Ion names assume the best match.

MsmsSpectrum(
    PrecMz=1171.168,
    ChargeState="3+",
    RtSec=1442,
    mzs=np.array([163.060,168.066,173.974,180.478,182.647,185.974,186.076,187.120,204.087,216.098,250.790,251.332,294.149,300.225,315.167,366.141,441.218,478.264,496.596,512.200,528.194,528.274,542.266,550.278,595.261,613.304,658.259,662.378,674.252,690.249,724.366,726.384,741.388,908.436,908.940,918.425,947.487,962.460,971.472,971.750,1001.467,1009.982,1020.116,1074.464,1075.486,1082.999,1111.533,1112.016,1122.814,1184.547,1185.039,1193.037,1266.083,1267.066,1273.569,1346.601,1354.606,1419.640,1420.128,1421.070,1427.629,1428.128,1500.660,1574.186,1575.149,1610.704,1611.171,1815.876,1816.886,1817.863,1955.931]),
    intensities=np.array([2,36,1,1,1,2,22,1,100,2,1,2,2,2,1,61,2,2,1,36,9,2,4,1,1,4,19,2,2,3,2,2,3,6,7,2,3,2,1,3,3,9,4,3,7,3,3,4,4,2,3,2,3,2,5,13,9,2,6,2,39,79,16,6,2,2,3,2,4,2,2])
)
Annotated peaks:
- y2, 294.149
- y3, 441.218
- y4, 542.266
- y5, 613.304
- y6, 726.384
- b5, 528.274
- b7, 741.388
- y4-64, 478.264
- b7-17, 724.366
- ox HexNAc-2H2O, 168.066
- ox HexNAc-H2O, 186.076
- ox HexNAc, 204.087
- ox HexHexNAc, 366.141
- ox HexHexNAcFuc, 512.200
- ox Hex2HexNAc, 528.194
- Y3^2, 1184.547
- Y5^2, 1346.601
- SQ internal, 216.098
- Y3^2 iso1, 1185.039
Best hit: ALSQQNVSMDLATFM(+15.99)K, glycosylated (about 1712 Da of glycan, composition uncertain)
Conf.: 0.90

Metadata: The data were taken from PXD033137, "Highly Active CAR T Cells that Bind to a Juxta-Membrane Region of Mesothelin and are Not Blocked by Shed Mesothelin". Origin (species): Homo sapiens. Recorded for this sample: extract: anti-MSLN affinity-purified shed MSLN, trypsin digest; fraction: pooled fractions. The peptides result from digestion with trypsin. The mass spectrometer used for acquisition was Orbitrap Fusion.